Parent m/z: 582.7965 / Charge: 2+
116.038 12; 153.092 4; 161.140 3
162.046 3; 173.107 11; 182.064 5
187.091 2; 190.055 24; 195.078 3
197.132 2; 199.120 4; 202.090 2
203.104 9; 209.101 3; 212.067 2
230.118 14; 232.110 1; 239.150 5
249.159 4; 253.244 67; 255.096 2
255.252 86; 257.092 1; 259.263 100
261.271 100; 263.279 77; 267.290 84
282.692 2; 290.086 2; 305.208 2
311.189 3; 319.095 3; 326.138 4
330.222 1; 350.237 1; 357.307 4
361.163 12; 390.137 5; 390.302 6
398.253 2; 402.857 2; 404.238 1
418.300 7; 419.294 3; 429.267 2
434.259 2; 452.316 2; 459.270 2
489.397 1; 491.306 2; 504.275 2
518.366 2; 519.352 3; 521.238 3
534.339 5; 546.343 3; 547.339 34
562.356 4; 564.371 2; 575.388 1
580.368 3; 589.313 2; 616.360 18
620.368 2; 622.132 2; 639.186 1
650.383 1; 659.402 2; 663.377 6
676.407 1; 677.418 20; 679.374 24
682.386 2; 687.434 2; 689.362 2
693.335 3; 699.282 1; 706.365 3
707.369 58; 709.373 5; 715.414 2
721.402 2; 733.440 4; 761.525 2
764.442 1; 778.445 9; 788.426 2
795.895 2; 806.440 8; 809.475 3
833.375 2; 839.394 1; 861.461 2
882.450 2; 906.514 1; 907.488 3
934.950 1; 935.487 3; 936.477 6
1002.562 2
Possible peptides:
1. [TMTpro]-LEC[Carbamidomethyl]VEPN (prob. 90%)
Modifications: a TMTpro tag on the N-terminus and carbamidomethylation on C3 | Error: -2.8 ppm | Specificity: one end was not made by the enzyme
Interpreted peaks: 230.12 is y2+, 418.30 is b1+, 547.34 is b2+, 707.37 is b3+, 806.44 is b4+, 935.49 is b5+, 689.36 is b3-H2O+, 788.43 is b4-H2O+, 390.30 is a1+, 519.35 is a2+, 679.37 is a3+, 778.45 is a4+, 907.49 is a5+

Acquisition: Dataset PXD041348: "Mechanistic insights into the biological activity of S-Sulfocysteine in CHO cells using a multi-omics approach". Species of origin: Cricetulus griseus. Sample conditions: run type: fraction series; strain: CHO-K1 GS; material: cells; extract: tryptic peptides, high pH reversed-phase fraction; fraction: fraction 1. Protease for the digest: trypsin. Instrument for these spectra: timsTOF Pro.